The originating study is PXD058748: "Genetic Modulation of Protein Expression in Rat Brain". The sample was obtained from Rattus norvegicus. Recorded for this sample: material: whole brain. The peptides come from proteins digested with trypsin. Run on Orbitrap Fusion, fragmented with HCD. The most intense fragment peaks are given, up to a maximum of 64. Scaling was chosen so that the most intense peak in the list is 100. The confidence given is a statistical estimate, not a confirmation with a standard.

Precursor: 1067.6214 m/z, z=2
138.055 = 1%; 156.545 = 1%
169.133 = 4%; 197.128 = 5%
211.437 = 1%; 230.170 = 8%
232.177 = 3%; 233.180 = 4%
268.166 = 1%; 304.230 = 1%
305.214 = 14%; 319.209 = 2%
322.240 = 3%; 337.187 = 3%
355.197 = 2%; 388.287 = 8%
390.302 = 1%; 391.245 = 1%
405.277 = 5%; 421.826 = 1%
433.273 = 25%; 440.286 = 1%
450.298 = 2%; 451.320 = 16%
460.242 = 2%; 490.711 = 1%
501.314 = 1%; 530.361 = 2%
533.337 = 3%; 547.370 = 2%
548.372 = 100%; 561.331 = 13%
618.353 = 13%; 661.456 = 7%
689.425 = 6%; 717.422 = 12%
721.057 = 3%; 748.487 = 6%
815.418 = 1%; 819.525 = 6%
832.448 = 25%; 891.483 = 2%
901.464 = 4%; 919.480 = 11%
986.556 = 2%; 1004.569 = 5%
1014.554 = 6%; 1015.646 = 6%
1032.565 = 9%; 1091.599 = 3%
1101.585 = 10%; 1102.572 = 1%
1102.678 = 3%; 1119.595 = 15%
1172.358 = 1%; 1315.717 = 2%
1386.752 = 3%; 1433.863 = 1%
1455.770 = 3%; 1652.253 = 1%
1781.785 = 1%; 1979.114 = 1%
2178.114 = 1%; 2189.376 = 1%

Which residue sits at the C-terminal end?
K (lysine).

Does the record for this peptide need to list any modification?
Yes, the peptide has a TMTpro tag on the N-terminus and a TMTpro tag on K15.

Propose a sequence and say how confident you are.
1. [TMTpro]-QQGVDSLSPVASLPK[TMTpro]	0.99

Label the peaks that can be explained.
169.133 internal PV-CO | 197.128 internal PV | 268.166 internal PVA | 305.214 whole tag | 355.197 internal SPVA | 405.277 a1 | 433.273 b1 | 451.320 y1 | 530.361 y2-H2O | 533.337 a2 | 548.372 y2 | 561.331 b2 | 618.353 b3 | 661.456 y3 | 689.425 a4 | 717.422 b4 | 748.487 y4 | 815.418 b5-NH3 | 819.525 y5 | 832.448 b5 | 891.483 a6 | 901.464 b6-H2O | 919.480 b6 | 1004.569 a7 | 1014.554 b7-H2O | 1015.646 y7 | 1032.565 b7 | 1091.599 a8 | 1101.585 b8-H2O | 1102.572 b8-NH3 | 1102.678 y8 | 1119.595 b8 | 1315.717 b10 | 1386.752 b11 | 1455.770 b12-H2O

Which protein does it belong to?
Zinc finger MYM-type containing 2 (Zmym2, A0ABK0L8Q0), residues 344 to 358 (shared; other genes: 1).

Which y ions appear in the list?
y1, y2, y3, y4, y5, y7 and y8.

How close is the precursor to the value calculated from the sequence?
The calculated m/z comes out at 1067.6218, for an error of -0.4 ppm.

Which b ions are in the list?
b1, b2, b3, b4, b5, b6, b7, b8, b10 and b11.